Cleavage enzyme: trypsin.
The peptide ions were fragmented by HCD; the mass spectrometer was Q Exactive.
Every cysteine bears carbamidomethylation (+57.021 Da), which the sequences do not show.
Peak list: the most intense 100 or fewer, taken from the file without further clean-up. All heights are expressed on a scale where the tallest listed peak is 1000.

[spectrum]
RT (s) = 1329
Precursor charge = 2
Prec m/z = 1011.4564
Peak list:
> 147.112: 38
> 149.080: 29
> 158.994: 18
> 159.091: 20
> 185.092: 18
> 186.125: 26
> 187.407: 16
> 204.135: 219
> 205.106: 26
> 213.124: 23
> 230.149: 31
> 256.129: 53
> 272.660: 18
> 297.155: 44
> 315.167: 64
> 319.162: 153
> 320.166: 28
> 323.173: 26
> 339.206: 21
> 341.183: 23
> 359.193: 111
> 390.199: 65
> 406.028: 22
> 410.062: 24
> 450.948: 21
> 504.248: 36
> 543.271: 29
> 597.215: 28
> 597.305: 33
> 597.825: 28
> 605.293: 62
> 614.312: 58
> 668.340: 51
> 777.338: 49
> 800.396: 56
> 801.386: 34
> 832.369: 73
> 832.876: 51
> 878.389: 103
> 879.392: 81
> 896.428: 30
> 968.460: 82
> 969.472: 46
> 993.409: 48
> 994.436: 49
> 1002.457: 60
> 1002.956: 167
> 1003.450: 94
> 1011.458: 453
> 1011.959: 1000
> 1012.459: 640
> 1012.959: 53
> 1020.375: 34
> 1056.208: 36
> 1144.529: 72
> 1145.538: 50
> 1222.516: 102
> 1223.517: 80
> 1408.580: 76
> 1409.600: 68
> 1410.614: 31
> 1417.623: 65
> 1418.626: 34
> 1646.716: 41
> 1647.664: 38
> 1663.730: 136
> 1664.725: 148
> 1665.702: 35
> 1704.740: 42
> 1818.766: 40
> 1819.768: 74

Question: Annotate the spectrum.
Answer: 147.112 -> y1, 159.091 -> imm(W), 185.092 -> int(PS), 186.125 -> y2-18, 204.135 -> y2, 213.124 -> b2-17, 230.149 -> b2, 256.129 -> int(PSA), 319.162 -> y3, 320.166 -> y3 M+1, 341.183 -> b3-18, 359.193 -> b3, 390.199 -> y4, 504.248 -> y5, 543.271 -> b5, 605.293 -> y6, 614.312 -> b6, 777.338 -> y8, 800.396 -> b7, 832.369 -> y16(2+), 832.876 -> y16(2+) M+1, 878.389 -> y9, 879.392 -> y9 M+1, 993.409 -> y10, 1002.457 -> prec-18(2+), 1002.956 -> prec-17(2+), 1003.450 -> prec-17(2+) M+1, 1011.458 -> prec(2+), 1011.959 -> prec(2+) M+1, 1012.459 -> prec(2+) M+2, 1012.959 -> prec(2+) M+3, 1144.529 -> b10, 1145.538 -> b10 M+1, 1222.516 -> y12, 1223.517 -> y12 M+1, 1408.580 -> y13, 1417.623 -> b13, 1418.626 -> b13 M+1, 1646.716 -> y16-17, 1663.730 -> y16, 1664.725 -> y16 M+1, 1818.766 -> b17, 1819.768 -> b17 M+1

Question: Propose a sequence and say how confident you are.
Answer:
  KTEPSAWTQDTGDTNAN[Deamidated]GK	99%

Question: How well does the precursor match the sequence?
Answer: m/z calculated: 1011.4560. Resulting error: +0.4 ppm.